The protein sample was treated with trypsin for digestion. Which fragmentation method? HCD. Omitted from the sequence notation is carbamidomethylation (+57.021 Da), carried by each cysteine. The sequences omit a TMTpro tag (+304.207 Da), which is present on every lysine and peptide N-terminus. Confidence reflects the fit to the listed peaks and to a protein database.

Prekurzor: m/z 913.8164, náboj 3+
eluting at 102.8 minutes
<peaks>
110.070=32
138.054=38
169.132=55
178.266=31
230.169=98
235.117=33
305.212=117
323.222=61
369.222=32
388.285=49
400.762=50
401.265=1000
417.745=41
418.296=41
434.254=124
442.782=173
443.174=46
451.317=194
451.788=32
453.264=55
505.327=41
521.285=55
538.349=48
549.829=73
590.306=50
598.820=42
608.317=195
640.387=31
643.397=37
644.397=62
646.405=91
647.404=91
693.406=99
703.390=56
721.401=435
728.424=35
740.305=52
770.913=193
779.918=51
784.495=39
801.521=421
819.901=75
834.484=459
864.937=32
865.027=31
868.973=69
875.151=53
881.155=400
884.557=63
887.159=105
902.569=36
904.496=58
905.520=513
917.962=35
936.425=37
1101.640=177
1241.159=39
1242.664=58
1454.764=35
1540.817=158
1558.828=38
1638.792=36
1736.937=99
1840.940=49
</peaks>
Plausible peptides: unknown